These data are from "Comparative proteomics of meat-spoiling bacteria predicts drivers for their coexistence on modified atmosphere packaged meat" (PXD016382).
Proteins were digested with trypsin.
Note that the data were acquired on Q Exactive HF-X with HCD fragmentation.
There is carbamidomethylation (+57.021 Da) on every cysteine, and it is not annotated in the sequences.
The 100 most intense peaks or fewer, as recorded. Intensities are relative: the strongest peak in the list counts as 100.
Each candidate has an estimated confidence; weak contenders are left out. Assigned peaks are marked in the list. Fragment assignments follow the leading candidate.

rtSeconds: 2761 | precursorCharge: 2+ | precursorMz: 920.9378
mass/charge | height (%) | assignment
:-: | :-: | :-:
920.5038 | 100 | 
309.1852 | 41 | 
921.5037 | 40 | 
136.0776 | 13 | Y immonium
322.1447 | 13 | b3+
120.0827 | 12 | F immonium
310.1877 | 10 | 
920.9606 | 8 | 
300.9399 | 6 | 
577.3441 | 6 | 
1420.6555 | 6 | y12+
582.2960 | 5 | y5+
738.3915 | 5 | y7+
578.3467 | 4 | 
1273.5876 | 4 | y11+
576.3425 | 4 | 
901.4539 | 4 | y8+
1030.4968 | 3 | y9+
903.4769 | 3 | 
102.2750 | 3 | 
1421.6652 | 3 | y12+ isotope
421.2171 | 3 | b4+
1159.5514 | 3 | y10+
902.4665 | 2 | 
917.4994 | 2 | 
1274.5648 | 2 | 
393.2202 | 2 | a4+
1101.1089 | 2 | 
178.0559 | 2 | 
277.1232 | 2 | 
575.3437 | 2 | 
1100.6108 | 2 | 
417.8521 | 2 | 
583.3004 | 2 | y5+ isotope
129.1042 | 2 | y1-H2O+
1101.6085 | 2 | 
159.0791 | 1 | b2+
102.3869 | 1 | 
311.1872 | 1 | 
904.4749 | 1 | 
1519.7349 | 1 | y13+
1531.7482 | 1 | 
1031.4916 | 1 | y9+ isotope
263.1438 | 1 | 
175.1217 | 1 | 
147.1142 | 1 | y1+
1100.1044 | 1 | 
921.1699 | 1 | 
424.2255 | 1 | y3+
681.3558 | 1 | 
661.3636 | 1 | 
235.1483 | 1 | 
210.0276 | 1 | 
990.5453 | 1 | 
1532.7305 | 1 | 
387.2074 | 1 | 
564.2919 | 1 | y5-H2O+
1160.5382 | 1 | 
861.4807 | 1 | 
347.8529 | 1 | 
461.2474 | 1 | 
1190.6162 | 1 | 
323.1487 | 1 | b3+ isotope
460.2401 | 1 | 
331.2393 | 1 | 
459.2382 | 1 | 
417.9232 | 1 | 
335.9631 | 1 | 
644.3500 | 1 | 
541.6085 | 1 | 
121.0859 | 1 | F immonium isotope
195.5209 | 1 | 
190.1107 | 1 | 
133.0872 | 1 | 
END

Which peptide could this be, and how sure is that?
SAYVFNEEYGVGTNYK (confident)

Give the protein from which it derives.
ATP-dependent helicase/nuclease subunit A (addA, A0AAW8RAB4, Carnobacterium divergens), residues 843 to 858.

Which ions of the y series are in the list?
y1, y3, y5, y7, y8, y9, y10, y11, y12 and y13.